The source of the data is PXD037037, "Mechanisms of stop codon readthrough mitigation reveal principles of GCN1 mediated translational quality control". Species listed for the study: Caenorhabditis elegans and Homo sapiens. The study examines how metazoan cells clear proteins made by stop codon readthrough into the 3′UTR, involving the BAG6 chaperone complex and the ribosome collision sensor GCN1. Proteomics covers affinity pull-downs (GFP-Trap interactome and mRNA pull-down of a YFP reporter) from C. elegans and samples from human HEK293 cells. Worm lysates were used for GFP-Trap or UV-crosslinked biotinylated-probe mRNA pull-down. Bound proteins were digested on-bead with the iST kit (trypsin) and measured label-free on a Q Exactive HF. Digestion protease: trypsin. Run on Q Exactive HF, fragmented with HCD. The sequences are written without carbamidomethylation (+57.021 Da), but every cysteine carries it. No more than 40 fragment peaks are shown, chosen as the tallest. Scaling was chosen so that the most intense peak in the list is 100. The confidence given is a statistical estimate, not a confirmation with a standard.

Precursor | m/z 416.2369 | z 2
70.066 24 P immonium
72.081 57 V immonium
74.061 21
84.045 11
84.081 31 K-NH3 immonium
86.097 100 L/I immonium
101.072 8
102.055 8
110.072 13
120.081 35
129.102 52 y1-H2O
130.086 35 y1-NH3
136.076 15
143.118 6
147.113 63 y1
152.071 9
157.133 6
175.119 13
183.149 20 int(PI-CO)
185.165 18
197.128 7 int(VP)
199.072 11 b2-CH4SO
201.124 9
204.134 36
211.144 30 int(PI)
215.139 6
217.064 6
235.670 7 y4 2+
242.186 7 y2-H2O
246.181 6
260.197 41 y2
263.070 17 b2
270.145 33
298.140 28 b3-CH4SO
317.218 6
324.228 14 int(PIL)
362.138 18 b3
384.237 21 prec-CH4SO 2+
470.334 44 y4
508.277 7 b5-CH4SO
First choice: M[Oxidation]DVPILK
Certainty: 98%
Mods: oxidation on M1; Formula: C37H66N8O11S; Precursor mass error: +2.5 ppm; Protein match: Antibacterial factor-related peptide 2 (abf-2, G5EC68); Protein's organism: Caenorhabditis elegans